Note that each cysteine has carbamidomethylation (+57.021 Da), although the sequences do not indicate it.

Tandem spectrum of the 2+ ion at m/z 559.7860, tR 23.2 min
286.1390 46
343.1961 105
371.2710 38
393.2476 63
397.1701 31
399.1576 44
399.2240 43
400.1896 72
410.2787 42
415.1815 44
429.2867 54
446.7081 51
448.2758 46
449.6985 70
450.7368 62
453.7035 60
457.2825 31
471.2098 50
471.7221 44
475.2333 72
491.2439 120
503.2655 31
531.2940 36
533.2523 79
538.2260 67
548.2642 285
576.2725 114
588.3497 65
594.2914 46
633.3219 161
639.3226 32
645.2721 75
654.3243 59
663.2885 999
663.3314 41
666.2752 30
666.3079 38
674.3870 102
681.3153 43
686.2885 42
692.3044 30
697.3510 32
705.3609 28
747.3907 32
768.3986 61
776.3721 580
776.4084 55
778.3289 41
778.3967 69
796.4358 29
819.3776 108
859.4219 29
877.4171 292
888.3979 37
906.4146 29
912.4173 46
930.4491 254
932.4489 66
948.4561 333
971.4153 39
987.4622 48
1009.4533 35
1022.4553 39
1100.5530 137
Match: GIATIN[+0.9840]GNMAR (0.99)
PTMs: deamidation on N6 | Calculated monoisotopic mass: 1117.5550 Da | Error: +2.2 ppm | Bond coverage: 6 of 10 | From protein: Hbd, 3-hydroxybutyryl-CoA dehydrogenase (hbd, Q57AT5) | Protein's organism: Brucella abortus | Order not fixed by the main ion series: G1-I2, N8-R11
What each peak is: 286.14 -> internal-IN[+0.9840]G; 343.20 -> b4; 491.24 -> y4; 548.26 -> y5; 663.29 -> y6; 776.37 -> y7; 859.42 -> y8-H2O; 877.42 -> y8; 930.45 -> y9-H2O; 948.46 -> y9

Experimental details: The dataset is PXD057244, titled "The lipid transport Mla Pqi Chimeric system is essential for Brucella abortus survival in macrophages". The specimen is from Brucella abortus. Recorded for this sample: material: cell lysate; extract: Strep-tag affinity pull-down of MpcA (MagStrep XT beads). Enzyme used for proteolysis: trypsin. Data were collected on timsTOF Pro.